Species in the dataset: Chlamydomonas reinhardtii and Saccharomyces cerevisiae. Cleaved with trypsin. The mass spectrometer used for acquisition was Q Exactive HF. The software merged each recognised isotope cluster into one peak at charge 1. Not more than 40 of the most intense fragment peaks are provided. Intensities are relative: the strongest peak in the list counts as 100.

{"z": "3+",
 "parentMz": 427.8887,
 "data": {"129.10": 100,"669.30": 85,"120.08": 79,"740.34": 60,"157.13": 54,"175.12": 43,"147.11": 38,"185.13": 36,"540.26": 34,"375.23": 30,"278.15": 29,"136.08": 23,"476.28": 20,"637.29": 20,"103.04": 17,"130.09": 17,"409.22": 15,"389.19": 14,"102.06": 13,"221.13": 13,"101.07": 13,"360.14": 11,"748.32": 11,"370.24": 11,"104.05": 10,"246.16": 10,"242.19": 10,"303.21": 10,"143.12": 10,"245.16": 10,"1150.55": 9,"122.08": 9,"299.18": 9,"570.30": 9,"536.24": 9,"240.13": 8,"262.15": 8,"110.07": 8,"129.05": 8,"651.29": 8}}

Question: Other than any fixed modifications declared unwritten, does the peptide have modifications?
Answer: The answer is no.

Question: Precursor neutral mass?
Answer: Neutral mass = 3 × (m/z − 1.00728) = 1280.644 Da.

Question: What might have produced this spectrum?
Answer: LKQFQTEEMK (99%)

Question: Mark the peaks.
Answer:
y1-H2O+: 129.10
imm F: 120.08
y1+: 147.11
y2+: 278.15
y5+: 637.29
y1-NH3+: 130.09
y3-H2O+: 389.19
imm E: 102.06
imm Q: 101.07
TEE internal: 360.14
y6-NH3+: 748.32
b3+: 370.24
imm M: 104.05
b2+: 242.19
y9-H2O+: 1150.55
y4+: 536.24

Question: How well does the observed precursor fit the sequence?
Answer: Since the calculated m/z is 427.8884, the error works out to +0.6 ppm.

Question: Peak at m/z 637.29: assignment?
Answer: At m/z 637.29: y5+, corresponding to the last 5 residues (TEEMK), charge 1+.

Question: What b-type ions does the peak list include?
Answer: b2 and b3.

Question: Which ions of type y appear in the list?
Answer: y1, y2, y4 and y5.